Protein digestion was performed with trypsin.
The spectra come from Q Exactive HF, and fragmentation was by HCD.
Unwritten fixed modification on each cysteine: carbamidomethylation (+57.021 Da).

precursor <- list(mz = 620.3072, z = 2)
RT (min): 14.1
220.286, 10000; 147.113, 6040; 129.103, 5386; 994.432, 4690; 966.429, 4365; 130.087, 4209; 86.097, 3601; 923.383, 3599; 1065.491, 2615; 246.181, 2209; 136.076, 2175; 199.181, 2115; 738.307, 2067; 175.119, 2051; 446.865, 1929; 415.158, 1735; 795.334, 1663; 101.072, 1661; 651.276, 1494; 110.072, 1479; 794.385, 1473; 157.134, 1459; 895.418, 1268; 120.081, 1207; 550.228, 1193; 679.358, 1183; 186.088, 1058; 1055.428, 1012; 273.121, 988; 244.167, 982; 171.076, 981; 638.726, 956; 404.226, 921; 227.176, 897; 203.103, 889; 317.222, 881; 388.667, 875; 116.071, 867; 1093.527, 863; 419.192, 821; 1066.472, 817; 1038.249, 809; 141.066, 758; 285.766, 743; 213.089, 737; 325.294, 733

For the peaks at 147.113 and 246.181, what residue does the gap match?
Taking the difference yields 99.068, in agreement with valine (V), residue mass 99.068.

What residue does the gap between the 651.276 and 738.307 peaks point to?
The residue mass of serine (S) is 87.032, which matches the gap of 87.031.

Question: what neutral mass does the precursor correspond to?
1238.600 Da, obtained as 2 × (m/z − 1.00728).

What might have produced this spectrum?
RMMMTSGQAVK [99%]

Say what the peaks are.
y1: 147.113
y1-H2O: 129.103
b9: 994.432
a9: 966.429
y1-NH3: 130.087
b8: 923.383
y10-H2O: 1065.491
y2: 246.181
b6: 738.307
b7: 795.334
imm(Q): 101.072
b5: 651.276
b4: 550.228
internal-SGQ: 273.121
y3: 317.222
b3: 419.192
y10-NH3: 1066.472

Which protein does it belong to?
ADP,ATP carrier protein 2 (PET9, P18239), residues 254 to 264 (not unique: other genes encoding it, 1).

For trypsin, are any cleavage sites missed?
The sequence shows 1: after R1.

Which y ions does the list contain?
y1, y2 and y3.

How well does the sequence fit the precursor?
+5.2 ppm, based on a calculated m/z of 620.3040.